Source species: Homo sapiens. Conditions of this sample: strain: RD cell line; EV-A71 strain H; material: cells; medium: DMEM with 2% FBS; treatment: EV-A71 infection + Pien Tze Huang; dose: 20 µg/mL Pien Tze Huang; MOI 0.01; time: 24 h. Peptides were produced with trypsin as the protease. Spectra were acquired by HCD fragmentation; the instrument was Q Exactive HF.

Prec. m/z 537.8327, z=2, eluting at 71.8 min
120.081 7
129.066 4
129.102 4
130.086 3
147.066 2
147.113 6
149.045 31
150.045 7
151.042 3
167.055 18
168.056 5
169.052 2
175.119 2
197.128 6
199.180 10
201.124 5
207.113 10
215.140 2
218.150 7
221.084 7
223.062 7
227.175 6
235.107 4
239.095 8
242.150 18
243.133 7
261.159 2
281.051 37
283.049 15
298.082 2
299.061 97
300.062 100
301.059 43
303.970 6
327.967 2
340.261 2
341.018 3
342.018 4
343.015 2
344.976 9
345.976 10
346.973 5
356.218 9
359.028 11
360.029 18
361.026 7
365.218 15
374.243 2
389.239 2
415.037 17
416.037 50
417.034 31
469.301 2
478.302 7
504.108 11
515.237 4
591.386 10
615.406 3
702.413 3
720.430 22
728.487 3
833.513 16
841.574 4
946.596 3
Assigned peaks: 147.113 [y1 +K], 478.302 [y4 +AIF], 591.386 [y5 +L], 720.430 [y6 +E], 227.175 [b2 +II], 129.102 [y1-H2O], 130.086 [y1-NH3], 702.413 [y6-H2O], 199.180 [a2], 120.081 [immonium F]
Candidates, best first:
  IIQELAIFK: 75%
Precursor neutral mass: 1073.651 Da